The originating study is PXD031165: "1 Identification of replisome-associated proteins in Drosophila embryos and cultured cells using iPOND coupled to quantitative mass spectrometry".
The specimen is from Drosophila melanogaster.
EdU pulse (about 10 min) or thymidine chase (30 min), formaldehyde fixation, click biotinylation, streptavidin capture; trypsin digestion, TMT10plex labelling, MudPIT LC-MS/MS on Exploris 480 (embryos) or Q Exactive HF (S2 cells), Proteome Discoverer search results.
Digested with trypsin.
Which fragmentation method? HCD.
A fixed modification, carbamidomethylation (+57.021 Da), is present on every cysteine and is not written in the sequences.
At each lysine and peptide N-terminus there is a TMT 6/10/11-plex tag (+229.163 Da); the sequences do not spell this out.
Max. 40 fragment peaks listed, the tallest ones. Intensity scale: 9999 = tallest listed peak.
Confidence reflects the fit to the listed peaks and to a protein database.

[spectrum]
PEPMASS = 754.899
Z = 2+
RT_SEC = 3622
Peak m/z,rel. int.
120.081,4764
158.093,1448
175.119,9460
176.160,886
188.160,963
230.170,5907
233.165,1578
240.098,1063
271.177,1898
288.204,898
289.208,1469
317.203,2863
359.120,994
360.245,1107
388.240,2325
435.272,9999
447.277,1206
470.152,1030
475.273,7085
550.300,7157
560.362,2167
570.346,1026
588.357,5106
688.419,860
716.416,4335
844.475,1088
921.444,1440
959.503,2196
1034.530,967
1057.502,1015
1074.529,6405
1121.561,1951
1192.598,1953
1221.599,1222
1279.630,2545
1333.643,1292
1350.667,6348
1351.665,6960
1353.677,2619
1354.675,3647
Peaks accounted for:
- 435.272: y3
- 175.119: y1
- 550.300: y4
- 475.273: b3
- 1074.529: b8
- 230.170: cleaved tag
- 588.357: b4
- 120.081: imm(F)
- 716.416: b5
- 317.203: b1
- 388.240: b2
- 959.503: b7
- 560.362: a4
- 1192.598: y10
- 1121.561: y9
- 271.177: y2-NH3
- 289.208: a1
- 158.093: y1-NH3
- 921.444: y7
- 1221.599: b9
- 447.277: a3
- 360.245: a2
- 844.475: b6
- 570.346: b4-H2O
- 1057.502: b8-NH3
- 359.120: int. QDD
- 1034.530: y8
- 288.204: y2
- 688.419: a5
Top hit: SASIQQDDFIR
P(correct): 99%
Formula: C62[13C]4H106N17[15N]O22
Cleavages seen: 10 of 10
Protein's organism: Drosophila melanogaster
Neutral mass: 1507.783 Da
Order taken from the database: none